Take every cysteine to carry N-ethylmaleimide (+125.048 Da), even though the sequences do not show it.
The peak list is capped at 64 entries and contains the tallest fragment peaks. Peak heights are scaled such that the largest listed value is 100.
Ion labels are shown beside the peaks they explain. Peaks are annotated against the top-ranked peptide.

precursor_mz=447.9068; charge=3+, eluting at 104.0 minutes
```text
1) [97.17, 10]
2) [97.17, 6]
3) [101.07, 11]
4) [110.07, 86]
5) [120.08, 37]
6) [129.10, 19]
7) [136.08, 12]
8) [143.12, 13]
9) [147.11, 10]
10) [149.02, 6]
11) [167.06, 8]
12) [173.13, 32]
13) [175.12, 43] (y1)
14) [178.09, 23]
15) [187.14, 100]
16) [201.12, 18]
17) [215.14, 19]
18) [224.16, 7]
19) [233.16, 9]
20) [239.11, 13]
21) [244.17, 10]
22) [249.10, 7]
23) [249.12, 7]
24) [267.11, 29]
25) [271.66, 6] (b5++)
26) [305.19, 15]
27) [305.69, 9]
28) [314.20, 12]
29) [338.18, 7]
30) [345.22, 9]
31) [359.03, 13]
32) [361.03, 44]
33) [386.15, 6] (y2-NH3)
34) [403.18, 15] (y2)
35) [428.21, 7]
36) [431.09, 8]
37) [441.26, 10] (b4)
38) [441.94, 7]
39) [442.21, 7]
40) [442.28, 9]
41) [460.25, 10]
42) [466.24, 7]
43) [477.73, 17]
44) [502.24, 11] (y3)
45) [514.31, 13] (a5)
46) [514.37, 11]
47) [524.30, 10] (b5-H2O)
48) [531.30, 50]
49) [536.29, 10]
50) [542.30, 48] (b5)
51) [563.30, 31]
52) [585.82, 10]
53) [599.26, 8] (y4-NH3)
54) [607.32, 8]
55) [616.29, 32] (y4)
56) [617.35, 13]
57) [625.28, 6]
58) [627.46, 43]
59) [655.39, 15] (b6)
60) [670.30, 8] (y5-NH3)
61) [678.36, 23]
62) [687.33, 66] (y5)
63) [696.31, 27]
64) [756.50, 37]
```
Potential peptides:
#1 GRLNTLANVCR [0.99]
Formula: C55H96N20O17S
Mass error: +0.2 ppm
Explained intensity: 24%
Bond coverage: 7 of 10
Species: Drosophila melanogaster
Order not shown by the fragments: G1-N4

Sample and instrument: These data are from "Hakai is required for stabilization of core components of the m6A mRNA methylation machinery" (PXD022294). Sample source (organism): Drosophila melanogaster. Sample conditions: strain: S2R+; material: cells; genotype: control knockdown (lacZ dsRNA). The protease used was trypsin. How were the spectra acquired? On Q Exactive Plus, using HCD.